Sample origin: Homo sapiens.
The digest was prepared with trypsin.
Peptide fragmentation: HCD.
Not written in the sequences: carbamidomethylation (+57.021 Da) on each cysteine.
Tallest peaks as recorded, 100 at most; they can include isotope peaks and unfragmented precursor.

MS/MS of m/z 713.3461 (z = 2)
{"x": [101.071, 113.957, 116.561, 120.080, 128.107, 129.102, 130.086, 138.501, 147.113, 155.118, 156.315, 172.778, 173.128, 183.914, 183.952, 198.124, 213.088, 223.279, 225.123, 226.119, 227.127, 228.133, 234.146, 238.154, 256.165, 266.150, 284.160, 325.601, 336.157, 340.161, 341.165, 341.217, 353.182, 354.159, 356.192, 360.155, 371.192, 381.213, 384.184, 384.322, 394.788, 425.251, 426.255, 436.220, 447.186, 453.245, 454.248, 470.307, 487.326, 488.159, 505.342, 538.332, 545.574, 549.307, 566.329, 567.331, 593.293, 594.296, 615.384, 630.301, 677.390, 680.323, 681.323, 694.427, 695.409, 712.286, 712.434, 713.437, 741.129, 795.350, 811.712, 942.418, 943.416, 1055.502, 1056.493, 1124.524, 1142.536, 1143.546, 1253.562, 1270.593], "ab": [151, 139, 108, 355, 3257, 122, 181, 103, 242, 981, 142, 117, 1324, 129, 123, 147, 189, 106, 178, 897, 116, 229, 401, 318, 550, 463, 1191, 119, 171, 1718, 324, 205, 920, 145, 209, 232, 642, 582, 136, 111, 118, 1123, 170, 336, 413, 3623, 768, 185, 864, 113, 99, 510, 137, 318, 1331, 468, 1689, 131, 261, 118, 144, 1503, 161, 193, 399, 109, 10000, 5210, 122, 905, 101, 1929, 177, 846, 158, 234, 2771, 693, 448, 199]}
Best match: (ac)-LQSLFDSPDFSK
Probability correct: 0.99
Formula: C65H96N14O22
Monoisotopic mass: 1424.6824 Da
Intensity explained: 38%
Bond coverage: 10 of 11
Protein match: Pigment epithelium-derived factor (SERPINF1, P36955)
Residues: 334-345
Species: Homo sapiens
Observed mass: 1424.678 Da
Order not shown by the fragments: P8-D9
Peak assignments: 147.113 [y1] | 234.146 [y2] | 381.213 [y3] | 593.293 [y5] | 680.323 [y6] | 795.350 [y7] | 942.418 [y8] | 1055.502 [y9] | 1142.536 [y10] | 1270.593 [y11] | 284.160 [b2] | 371.192 [b3] | 129.102 [y1-18] | 130.086 [y1-17] | 1124.524 [y10-18] | 1253.562 [y11-17] | 266.150 [b2-18] | 353.182 [b3-18] | 128.107 [a1] | 256.165 [a2] | 213.088 [int PD] | 360.155 [int PDF] | 447.186 [int FDSP] | 101.071 [Imm-Q] | 120.080 [Imm-F] | 594.296 [y5 iso1] | 681.323 [y6 iso1] | 943.416 [y8 iso1] | 1143.546 [y10 iso1]